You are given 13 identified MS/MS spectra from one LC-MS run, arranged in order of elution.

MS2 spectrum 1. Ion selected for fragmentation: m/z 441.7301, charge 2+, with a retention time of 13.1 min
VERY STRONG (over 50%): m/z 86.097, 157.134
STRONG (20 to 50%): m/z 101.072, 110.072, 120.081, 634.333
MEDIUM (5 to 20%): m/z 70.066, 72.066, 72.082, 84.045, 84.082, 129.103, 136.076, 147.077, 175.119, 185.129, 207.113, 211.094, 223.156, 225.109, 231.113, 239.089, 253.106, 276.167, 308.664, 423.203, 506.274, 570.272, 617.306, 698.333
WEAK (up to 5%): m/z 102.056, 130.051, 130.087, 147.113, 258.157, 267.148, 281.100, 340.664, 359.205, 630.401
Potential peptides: {"ALQFM[+15.9949]TR": 0.99}
Molecular formula: C38H63N11O11S
Protein's organism: Nitrospira moscoviensis
Residues whose order the peaks leave open: A1-L2
Peak assignments: imm Q-NH3 (84.045); imm L/I (86.097); imm Q (101.072); imm F (120.081); a2 (157.134); y1 (175.119); b2 (185.129); y2-H2O (258.157); y2 (276.167); y5-H2O++ (340.664); y3-CH4SO (359.205); y3 (423.203); y4-CH4SO (506.274); y4 (570.272); y5-CH4SO (634.333); y5 (698.333)

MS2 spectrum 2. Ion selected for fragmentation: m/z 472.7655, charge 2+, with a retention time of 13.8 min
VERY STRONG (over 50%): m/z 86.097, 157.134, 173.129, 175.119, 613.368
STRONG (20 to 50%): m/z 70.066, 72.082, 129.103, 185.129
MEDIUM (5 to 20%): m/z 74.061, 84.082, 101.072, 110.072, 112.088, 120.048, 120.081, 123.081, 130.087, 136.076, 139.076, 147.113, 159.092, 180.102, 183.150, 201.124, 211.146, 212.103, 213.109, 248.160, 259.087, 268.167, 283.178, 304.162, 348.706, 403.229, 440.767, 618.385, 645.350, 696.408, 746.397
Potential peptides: {"ALM[+15.9949]PIVER": 0.99}
Molecular formula: C41H73N11O12S
Protein's organism: Nitrospira moscoviensis
Residues whose order the peaks leave open: A1-L2, P4-I5
Peak assignments: imm P (70.066); imm V (72.082); imm L/I (86.097); imm R-NH3 (112.088); a2 (157.134); y1 (175.119); internal PI-CO (183.150); b2 (185.129); internal PI (211.146); b3-CH4SO (268.167); y2 (304.162); y3 (403.229); p-CH4SO++ (440.767); y5 (613.368); y6-CH4SO (696.408)

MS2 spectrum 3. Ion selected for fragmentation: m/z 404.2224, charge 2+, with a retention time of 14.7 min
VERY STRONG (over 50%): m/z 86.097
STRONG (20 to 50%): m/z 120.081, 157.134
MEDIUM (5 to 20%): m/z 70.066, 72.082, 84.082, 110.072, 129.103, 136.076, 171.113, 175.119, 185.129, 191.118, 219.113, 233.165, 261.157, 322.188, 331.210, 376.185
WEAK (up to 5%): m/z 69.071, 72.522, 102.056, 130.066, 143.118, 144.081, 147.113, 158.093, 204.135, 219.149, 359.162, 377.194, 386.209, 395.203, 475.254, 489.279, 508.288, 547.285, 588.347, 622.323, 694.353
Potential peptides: {"LGELGYR": 0.98}
Molecular formula: C36H58N10O11
Protein's organism: Nitrospira moscoviensis
Residues whose order the peaks leave open: G5-Y6
Peak assignments: imm L/I (86.097); imm E (102.056); imm Y (136.076); a2 (143.118); y1-NH3 (158.093); b2 (171.113); y1 (175.119); y3-H2O (377.194); y3 (395.203); y4 (508.288); y6 (694.353)

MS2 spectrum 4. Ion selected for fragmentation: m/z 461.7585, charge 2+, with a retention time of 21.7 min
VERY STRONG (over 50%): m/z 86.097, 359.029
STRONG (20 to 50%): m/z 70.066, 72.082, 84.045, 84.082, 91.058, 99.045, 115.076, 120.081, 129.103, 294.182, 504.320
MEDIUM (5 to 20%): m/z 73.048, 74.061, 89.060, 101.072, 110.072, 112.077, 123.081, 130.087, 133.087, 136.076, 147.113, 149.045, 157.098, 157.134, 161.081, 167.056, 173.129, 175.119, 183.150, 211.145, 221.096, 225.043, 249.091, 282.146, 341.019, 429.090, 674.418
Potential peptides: {"M[+15.9949]TGIPLFK": 0.99}
Molecular formula: C43H71N9O11S
Protein's organism: Nitrospira moscoviensis
Residues whose order the peaks leave open: M1-T2, G3-I4, P5-L6
Peak assignments: imm P (70.066); imm T (74.061); imm K-NH3 (84.082); imm L/I (86.097); imm F (120.081); y1-H2O (129.103); y1-NH3 (130.087); y1 (147.113); a2 (221.096); b2 (249.091); y2 (294.182); y4 (504.320)

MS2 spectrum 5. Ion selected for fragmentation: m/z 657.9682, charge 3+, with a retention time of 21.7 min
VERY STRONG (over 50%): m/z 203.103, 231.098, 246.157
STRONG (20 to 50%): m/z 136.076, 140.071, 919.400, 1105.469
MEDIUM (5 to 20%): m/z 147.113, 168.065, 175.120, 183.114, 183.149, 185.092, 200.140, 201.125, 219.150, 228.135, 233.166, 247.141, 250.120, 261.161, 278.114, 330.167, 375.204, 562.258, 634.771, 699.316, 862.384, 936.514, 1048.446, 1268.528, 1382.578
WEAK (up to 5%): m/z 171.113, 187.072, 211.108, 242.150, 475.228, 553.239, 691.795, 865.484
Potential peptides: {"TEVFLNYGEGYHSNDAR": 0.99}
Molecular formula: C86H122N24O30
Protein's organism: Nitrospira moscoviensis
Residues whose order the peaks leave open: T1-E2, F4-L5, N14-D15
Peak assignments: imm Y (136.076); y1 (175.120); internal GE (187.072); internal LN-CO (200.140); a2 (203.103); internal LN (228.135); b2 (231.098); internal FL-CO (233.166); y2 (246.157); internal NY-CO (250.120); internal FL (261.161); internal NY (278.114); b3 (330.167); internal FLN (375.204); y4 (475.228); y10++ (553.239); y5 (562.258); y11++ (634.771); y12++ (691.795); y6 (699.316); y7 (862.384); y8 (919.400); y9 (1048.446); y10 (1105.469); y11 (1268.528); y12 (1382.578)

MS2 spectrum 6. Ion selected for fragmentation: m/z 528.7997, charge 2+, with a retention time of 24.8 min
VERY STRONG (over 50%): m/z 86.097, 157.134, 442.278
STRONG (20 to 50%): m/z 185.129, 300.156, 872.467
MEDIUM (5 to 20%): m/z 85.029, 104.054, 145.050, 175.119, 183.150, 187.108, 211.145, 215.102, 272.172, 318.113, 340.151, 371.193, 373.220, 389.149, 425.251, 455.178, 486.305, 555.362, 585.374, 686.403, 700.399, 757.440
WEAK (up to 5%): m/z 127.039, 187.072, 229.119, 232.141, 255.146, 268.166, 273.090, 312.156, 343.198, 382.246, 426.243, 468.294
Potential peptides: {"AIDAMIPIGR": 0.99}
Molecular formula: C46H81N13O13S
Protein's organism: Nitrospira moscoviensis
Residues whose order the peaks leave open: A1-I2, P7-I8
Peak assignments: imm L/I (86.097); imm M (104.054); a2 (157.134); y1 (175.119); internal IP-CO (183.150); b2 (185.129); internal DA (187.072); internal IP (211.145); internal ID (229.119); y2 (232.141); internal PIG (268.166); b3 (300.156); internal DAM (318.113); a4 (343.198); b4 (371.193); y4-NH3 (425.251); y4 (442.278); y5 (555.362); y6 (686.403); y7 (757.440); y8 (872.467)

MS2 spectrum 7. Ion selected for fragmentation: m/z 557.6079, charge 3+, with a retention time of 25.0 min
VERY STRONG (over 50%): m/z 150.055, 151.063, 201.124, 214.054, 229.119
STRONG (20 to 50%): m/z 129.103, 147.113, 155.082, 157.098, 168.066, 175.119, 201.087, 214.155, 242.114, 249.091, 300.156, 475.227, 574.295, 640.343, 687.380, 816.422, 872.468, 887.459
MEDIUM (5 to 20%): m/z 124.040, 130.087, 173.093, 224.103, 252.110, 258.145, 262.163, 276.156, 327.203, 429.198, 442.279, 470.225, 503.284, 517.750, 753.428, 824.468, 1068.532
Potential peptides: {"TM[+15.9949]PGSLDEALHNLEK": 0.90}
Molecular formula: C70H115N19O26S
Protein's organism: Nitrospira moscoviensis
Residues whose order the peaks leave open: T1-M2, P3-L6, D7-E8, N12-L13
Peak assignments: y1-H2O (129.103); y1-NH3 (130.087); y1 (147.113); b2 (249.091); y2-H2O (258.145); y2 (276.156); y4 (503.284); y5 (640.343); y6 (753.428); y7 (824.468); y9 (1068.532)
Probable co-eluting peptide: DLAEIVNADR/2 at m/z 558.29, with y1 (175.119); b2 (229.119); b3 (300.156); b4 (429.198); y4 (475.227); y5 (574.295); y6 (687.380); y7 (816.422); y8 (887.459)

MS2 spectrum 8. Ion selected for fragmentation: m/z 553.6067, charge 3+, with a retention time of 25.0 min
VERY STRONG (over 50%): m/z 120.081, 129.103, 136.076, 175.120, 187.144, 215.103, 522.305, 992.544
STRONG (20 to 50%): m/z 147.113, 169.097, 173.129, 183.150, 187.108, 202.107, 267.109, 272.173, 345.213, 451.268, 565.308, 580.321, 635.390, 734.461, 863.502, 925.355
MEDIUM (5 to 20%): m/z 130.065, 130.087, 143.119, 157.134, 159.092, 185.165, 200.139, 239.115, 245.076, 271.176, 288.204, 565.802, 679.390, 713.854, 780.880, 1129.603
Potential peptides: {"VDEGEHEEVLAYLR": 0.99}
Molecular formula: C72H111N19O26
Protein's organism: Nitrospira moscoviensis
Residues whose order the peaks leave open: V1-D2, E3-E5
Peak assignments: imm Y (136.076); y1 (175.120); a2 (187.108); b2 (215.103); internal EH-CO (239.115); internal DE (245.076); internal EH (267.109); y2-NH3 (271.176); y2 (288.204); y3 (451.268); y4 (522.305); y9++ (565.308); y5 (635.390); y12-H2O++ (713.854); y6 (734.461); y7 (863.502); b8 (925.355); y8 (992.544); y9 (1129.603)

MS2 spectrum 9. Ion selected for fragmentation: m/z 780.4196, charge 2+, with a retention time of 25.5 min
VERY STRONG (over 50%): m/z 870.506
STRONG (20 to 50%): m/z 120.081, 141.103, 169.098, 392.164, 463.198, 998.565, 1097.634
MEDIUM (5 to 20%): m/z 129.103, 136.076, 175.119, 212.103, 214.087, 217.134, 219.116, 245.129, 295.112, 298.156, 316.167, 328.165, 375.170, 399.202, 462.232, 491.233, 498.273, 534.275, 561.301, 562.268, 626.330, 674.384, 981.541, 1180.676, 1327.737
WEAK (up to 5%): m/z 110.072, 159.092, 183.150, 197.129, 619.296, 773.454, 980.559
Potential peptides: {"APFM[+15.9949]VQPVIVGTER": 0.99}
Molecular formula: C70H114N18O20S
Protein's organism: Nitrospira moscoviensis
Residues whose order the peaks leave open: A1-P2, G11-E13
Peak assignments: imm F (120.081); a2 (141.103); b2 (169.098); y1 (175.119); internal PV (197.129); internal PF-CO (217.134); internal PF (245.129); internal FM[+15.9949] (295.112); b3-H2O (298.156); b3 (316.167); internal M[+15.9949]VQ (375.170); internal PFM[+15.9949] (392.164); b4-CH4SO (399.202); y4 (462.232); b4 (463.198); internal PFM[+15.9949]V (491.233); b5-CH4SO (498.273); a5 (534.275); y5 (561.301); b5 (562.268); internal PFM[+15.9949]VQ (619.296); b6-CH4SO (626.330); y6 (674.384); y7 (773.454); y8 (870.506); y9-H2O (980.559); y9 (998.565); y10 (1097.634); y11-CH4SO (1180.676); y12-CH4SO (1327.737)

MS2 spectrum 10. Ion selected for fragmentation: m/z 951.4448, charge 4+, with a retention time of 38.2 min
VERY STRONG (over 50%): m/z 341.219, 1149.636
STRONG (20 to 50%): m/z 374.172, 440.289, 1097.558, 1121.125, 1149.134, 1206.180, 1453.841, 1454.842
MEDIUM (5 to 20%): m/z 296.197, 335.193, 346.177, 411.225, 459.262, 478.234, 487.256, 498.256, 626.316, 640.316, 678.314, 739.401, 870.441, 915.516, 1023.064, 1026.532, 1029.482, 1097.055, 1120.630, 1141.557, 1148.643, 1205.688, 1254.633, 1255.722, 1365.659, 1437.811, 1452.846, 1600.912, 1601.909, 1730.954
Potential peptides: {"[-17.0265]-QYVIFGNHSLFGHFDWANTGYSHDGVMLQYSTK": 0.90}
Molecular formula: C176H240N44O50S
Protein's organism: Nitrospira moscoviensis
Residues whose order the peaks leave open: Q1-V3, F5-S9, L10-Y21, S22-H23, G25-V26, S31-K33
Peak assignments: y3 (335.193); a3 (346.177); b3 (374.172); a4 (459.262); b4 (487.256); y4 (498.256); y5 (626.316); y6 (739.401); y7 (870.441); y9 (1026.532); b9 (1029.482); y10 (1141.557); y12 (1365.659)

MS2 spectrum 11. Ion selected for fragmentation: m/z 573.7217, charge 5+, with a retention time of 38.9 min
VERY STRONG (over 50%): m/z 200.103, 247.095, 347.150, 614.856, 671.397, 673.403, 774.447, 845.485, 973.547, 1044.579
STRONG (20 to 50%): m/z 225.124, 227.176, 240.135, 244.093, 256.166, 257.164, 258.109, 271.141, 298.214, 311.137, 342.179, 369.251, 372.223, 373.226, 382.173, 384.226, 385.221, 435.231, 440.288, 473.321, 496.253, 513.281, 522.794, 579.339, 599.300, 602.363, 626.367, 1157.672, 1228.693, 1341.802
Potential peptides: {"KQQQINEAEGAAAAILAIAQATAEGLRK": 0.99}
Molecular formula: C122H210N38O41
Protein's organism: Nitrospira moscoviensis
Residues whose order the peaks leave open: K1-Q2, N6-E7, A8-A11, A12-I15, G25-K28
Peak assignments: internal AQ (200.103); internal IL (227.176); b2-NH3 (240.135); internal NE (244.093); internal AAI (256.166); b2 (257.164); internal AEG (258.109); internal AQA (271.141); internal AIL (298.214); internal AAIL (369.251); internal AIAQ (384.226); b3 (385.221); b7++ (435.231); y4 (473.321); b4-NH3 (496.253); b4 (513.281); y10++ (522.794); y11++ (579.339); b11++ (599.300); y5 (602.363); y12++ (614.856); b5 (626.367); y13++ (671.397); y6 (673.403); y7 (774.447); y8 (845.485); y9 (973.547); y10 (1044.579); y11 (1157.672); y12 (1228.693); y13 (1341.802)

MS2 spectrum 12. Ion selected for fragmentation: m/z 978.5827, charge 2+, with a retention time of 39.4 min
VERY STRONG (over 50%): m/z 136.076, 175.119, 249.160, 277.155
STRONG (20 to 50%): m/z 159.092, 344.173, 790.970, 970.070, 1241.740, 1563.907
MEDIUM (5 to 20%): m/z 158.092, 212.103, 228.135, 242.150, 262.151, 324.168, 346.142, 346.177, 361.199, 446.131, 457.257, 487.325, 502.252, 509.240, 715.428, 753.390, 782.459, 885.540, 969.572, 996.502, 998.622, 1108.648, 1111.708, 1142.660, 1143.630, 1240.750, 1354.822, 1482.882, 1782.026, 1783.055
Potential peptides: {"YLVPSRELLAVLQLWR": 0.99}
Molecular formula: C93H150N24O22
Residues whose order the peaks leave open: Y1-L2, P4-R6
Peak assignments: imm Y (136.076); y1-NH3 (158.092); imm W (159.092); y1 (175.119); internal LQ (242.150); a2 (249.160); b2 (277.155); y2-NH3 (344.173); y2 (361.199); y3-NH3 (457.257); y5 (715.428); y13-NH3++ (782.459); y13++ (790.970); y7 (885.540); p-H2O++ (969.572); p-NH3++ (970.070); y8 (998.622); y9 (1111.708); b10 (1142.660); y10 (1240.750); b11 (1241.740); b12 (1354.822); b13 (1482.882); y13-NH3 (1563.907); b15 (1782.026)

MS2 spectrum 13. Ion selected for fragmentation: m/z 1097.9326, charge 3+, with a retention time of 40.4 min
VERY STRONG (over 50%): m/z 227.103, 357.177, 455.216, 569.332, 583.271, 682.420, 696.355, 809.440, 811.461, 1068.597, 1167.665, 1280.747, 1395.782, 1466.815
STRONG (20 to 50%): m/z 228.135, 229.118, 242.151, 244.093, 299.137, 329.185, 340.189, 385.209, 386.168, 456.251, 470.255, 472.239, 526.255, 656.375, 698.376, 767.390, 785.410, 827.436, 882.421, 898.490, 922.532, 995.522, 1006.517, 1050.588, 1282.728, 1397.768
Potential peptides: {"ALAEALLEKEVLDAPEIDQILLQSSSQTVPA": 0.90}
Molecular formula: C145H243N35O51
Protein's organism: Nitrospira moscoviensis
Residues whose order the peaks leave open: A1-E4, K9-E10, P15-A31
Peak assignments: internal PE (227.103); internal EV (229.118); internal QI (242.151); internal DQ (244.093); internal LQS (329.185); internal PEI (340.189); internal IDQ (357.177); b4 (385.209); internal PEID (455.216); b5 (456.251); b6 (569.332); internal PEIDQ (583.271); b7 (682.420); internal PEIDQI (696.355); b8 (811.461); b9-NH3 (922.532); b10-H2O (1050.588); b10 (1068.597); b11 (1167.665); b12 (1280.747); b13 (1395.782); b14 (1466.815)

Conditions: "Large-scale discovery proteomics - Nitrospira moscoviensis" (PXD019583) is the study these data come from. The sample analysed here came from Nitrospira moscoviensis. Sample details: strain: M-1; genome: NZ_CP011801.1; material: cells; medium: NOB mineral salts medium with nitrite; setting: membrane bioreactor, steady state; extract: membrane protein fraction (DDM solubilised). Digestion was done with trypsin. The peptides were measured on Q Exactive.